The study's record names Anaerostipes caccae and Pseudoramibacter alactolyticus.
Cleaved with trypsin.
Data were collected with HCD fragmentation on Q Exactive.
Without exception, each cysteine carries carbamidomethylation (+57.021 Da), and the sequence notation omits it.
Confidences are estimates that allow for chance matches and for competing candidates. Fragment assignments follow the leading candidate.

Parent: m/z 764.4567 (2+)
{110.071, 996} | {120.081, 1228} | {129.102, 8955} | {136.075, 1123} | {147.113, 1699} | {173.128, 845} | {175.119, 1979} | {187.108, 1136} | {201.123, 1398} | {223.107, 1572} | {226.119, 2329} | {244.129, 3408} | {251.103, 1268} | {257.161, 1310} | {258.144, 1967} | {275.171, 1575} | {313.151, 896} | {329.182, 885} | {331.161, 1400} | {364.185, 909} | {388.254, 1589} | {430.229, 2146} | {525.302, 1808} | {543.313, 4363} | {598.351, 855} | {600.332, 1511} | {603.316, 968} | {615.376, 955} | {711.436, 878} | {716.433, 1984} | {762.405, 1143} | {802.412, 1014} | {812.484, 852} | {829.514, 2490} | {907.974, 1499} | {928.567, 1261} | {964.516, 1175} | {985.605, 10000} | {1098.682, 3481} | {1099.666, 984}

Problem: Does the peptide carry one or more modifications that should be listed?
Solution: No, none.

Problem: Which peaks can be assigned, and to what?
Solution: 147.113: y1 | 275.171: y2 | 388.254: y3 | 615.376: y5 | 716.433: y6 | 829.514: y7 | 928.567: y8 | 985.605: y9 | 1098.682: y10 | 187.108: b2 | 430.229: b4 | 543.313: b5 | 600.332: b6 | 812.484: b8 | 129.102: y1-H2O | 257.161: y2-H2O | 258.144: y2-NH3 | 598.351: y5-NH3 | 525.302: b5-H2O | 244.129: internal DK | 313.151: internal SDK-H2O | 329.182: internal ITN | 331.161: internal SDK

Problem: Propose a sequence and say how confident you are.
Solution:
1) VSDKIGVITNLLQK, confident

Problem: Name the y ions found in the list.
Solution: y1, y2, y3, y5, y6, y7, y8, y9 and y10.

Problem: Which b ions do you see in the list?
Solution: b2, b4, b5, b6 and b8.